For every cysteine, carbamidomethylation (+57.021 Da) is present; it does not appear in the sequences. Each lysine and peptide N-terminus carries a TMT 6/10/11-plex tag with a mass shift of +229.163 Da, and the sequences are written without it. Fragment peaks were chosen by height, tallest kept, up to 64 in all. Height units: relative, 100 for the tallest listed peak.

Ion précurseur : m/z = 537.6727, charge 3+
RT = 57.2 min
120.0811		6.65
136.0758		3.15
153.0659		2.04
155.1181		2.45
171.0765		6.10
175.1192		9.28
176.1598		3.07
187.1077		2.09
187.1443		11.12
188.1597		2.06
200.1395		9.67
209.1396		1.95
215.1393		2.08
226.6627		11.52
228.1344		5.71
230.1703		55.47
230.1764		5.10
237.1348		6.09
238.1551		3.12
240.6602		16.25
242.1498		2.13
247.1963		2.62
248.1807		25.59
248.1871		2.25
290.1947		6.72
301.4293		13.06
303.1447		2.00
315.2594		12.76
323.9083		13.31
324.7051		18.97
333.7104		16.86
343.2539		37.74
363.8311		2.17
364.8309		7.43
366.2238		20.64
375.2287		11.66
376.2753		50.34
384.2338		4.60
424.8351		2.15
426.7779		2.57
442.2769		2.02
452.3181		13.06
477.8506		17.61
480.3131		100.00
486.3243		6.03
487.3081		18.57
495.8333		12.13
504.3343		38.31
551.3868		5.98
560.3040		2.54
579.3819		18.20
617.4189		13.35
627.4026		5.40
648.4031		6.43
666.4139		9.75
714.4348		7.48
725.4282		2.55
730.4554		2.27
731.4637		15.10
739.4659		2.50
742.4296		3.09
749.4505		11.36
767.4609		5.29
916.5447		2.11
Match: LHVSTINLQK [confident]
Monoisotopic mass: 1609.9921 Da
Mass error: +2.6 ppm
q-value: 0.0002
Precursor neutral mass: 1609.996 Da
Annotated peaks: 376.2753 y1, 504.3343 y2, 617.4189 y3, 731.4637 y4, 343.2539 b1, 480.3131 b2, 240.6602 b2++, 579.3819 b3, 290.1947 b3++, 666.4139 b4, 333.7104 b4++, 767.4609 b5, 384.2338 b5++, 486.3243 y2-H2O, 487.3081 y2-NH3, 714.4348 y4-NH3, 648.4031 b4-H2O, 324.7051 b4-H2O++, 749.4505 b5-H2O, 375.2287 b5-H2O++, 315.2594 a1, 452.3181 a2, 551.3868 a3, 739.4659 a5, 187.1077 internal VS, 187.1443 internal TI-CO, 200.1395 internal IN-CO, 209.1396 internal HV-CO, 215.1393 internal TI, 228.1344 internal IN, 237.1348 internal HV, 242.1498 internal LQ, 230.1703 tag ion

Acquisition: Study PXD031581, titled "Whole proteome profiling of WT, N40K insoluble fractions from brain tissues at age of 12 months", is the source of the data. Taxonomy: Mus musculus. The sample: run type: fraction series; material: hippocampus; time: 12 months of age; extract: RIPA-insoluble fraction (8 M urea, 2% SDS); tmt mix: wild type and N40K transgenic; fraction: 30. Digested with trypsin. For these measurements the instrument was Q Exactive HF and fragmentation was done by HCD.